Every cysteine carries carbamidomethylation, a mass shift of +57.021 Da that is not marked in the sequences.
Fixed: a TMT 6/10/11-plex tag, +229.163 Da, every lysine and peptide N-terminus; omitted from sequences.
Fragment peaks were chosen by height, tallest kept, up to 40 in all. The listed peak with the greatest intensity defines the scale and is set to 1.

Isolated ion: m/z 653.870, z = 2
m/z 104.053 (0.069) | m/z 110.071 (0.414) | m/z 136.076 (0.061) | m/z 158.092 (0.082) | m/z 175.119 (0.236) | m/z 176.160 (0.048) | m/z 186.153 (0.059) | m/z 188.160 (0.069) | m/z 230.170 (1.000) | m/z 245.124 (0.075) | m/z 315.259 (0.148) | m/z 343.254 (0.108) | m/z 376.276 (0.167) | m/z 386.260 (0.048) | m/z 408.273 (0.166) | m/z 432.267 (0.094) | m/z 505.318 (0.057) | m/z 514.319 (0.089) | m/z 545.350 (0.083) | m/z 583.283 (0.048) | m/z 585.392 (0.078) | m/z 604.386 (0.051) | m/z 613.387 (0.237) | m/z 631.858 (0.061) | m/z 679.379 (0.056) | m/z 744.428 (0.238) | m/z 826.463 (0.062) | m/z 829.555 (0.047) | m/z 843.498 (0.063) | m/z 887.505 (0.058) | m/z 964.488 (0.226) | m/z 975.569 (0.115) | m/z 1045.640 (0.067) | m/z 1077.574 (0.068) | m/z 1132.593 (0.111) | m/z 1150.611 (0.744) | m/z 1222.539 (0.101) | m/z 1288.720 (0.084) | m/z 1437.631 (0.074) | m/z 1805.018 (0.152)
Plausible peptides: {"IGNVMVTTSR": "99%"}
Calculated mass: 1305.7278 Da
Share of listed intensity explained: 47%
Backbone bonds with an ion: 6 of 9
Source protein: Late secretory pathway protein AVL9 homolog (AVL9, Q8NBF6)
Residues: 592-601
Organism: Homo sapiens
Residues the ladder does not order: G2-N3, T7-S9
Annotated peaks:
175.119,y1
964.488,y9
343.254,b1
514.319,b3
613.387,b4
744.428,b5
843.498,b6
158.092,y1-NH3
245.124,y2-NH3
826.463,b6-NH3
315.259,a1
585.392,a4
104.053,immonium M
230.170,intact tag

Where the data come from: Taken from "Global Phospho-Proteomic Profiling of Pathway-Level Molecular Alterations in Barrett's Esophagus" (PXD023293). The material is from Homo sapiens. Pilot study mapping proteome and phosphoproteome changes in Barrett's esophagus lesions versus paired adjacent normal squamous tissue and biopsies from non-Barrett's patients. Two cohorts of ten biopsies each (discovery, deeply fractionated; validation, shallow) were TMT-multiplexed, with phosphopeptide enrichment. Sample conditions: material: esophageal biopsy; multiplexed: Barrett's esophagus, paired adjacent normal and non-Barrett's control biopsies. The peptides result from digestion with trypsin. Run on Q Exactive HF-X. Multiply charged fragments may be listed at their singly charged m/z, since the data were charge-deconvoluted.